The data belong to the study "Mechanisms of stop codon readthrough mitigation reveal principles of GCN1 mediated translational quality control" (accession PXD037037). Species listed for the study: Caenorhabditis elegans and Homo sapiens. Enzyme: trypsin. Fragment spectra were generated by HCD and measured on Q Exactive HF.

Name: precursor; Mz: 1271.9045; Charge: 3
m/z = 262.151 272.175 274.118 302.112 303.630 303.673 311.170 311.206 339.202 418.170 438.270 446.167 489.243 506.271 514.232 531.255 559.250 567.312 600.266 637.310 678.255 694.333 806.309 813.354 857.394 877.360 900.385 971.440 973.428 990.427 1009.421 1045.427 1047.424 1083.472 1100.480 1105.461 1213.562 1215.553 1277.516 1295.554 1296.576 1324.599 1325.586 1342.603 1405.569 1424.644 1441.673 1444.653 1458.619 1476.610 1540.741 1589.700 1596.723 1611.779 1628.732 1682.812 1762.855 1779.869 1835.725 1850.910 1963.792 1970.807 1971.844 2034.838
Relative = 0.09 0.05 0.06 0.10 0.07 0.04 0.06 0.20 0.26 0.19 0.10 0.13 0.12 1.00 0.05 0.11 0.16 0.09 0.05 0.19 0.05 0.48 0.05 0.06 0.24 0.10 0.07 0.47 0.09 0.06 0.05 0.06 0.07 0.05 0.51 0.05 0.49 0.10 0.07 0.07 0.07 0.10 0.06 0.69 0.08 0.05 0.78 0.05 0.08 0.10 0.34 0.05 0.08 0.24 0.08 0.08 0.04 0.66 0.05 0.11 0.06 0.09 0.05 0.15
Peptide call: GSDWLGDQDAIHYM[Oxidation]TEQAPAAVVELENYGMPFSR
P(correct): 99%
Formula: C167H245N43O56S2
Precursor mass error: -4.5 ppm
Share of listed intensity explained: 81%
Bond coverage: 20 of 33
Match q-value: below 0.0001
Taxon: Homo sapiens
Neutral mass: 3812.692 Da
Order taken from the database: G1-W4, G6-A10, I11-H12, M14-Q17, P31-F32, S33-R34
Interpreted peaks: 262.151 -> y2 | 274.118 -> DW-CO internal | 302.112 -> DW internal | 311.170 -> APAA internal | 339.202 -> PAAV internal | 418.170 -> a4 | 438.270 -> PAAVV internal | 446.167 -> b4 | 489.243 -> y4-NH3 | 506.271 -> y4 | 531.255 -> a5 | 559.250 -> b5 | 567.312 -> PAAVVE internal | 637.310 -> y5 | 694.333 -> y6 | 857.394 -> y7 | 971.440 -> y8 | 1009.421 -> b18-NH3²⁺ | 1045.427 -> b10 | 1100.480 -> y9 | 1213.562 -> y10 | 1295.554 -> b12 | 1324.599 -> y11-H2O | 1325.586 -> y11-NH3 | 1342.603 -> y11 | 1424.644 -> y12-NH3 | 1441.673 -> y12 | 1458.619 -> b13 | 1540.741 -> y13 | 1611.779 -> y14 | 1682.812 -> y15 | 1762.855 -> y16-NH3 | 1779.869 -> y16 | 1850.910 -> y17 | 1963.792 -> b17 | 2034.838 -> b18